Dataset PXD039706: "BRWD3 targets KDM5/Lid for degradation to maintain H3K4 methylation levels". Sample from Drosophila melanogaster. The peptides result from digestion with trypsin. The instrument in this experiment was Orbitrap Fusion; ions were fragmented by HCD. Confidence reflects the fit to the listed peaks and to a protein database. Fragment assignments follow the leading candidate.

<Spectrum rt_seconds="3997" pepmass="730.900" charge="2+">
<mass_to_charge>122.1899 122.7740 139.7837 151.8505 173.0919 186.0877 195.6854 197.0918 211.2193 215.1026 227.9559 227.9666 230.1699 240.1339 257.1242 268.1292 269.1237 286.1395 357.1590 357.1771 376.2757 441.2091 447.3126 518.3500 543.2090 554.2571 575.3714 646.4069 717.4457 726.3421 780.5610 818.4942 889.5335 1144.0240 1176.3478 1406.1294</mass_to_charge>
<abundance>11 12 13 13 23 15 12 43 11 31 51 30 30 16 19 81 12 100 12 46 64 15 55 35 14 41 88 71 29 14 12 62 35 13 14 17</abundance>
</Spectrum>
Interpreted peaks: 173.0919 = int(TA), 186.0877 = int(AN), 197.0918 = b2-18, 215.1026 = b2, 230.1699 = tag ion, 257.1242 = int(AAN), 268.1292 = b3-18, 286.1395 = b3, 357.1771 = b4, 376.2757 = y1, 447.3126 = y2, 518.3500 = y3, 554.2571 = b6-18, 575.3714 = y4, 646.4069 = y5, 717.4457 = y6, 726.3421 = b8-18, 818.4942 = y7, 889.5335 = y8
Likeliest peptide: (ac)-ATAANTATAAGAAK(tmt)
Conf.: 0.99
Elemental formula: C58[13C]4H106N17[15N]O22; Bonds covered: 11 of 13; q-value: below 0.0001; Organism: Drosophila melanogaster; Observed mass: 1459.785 Da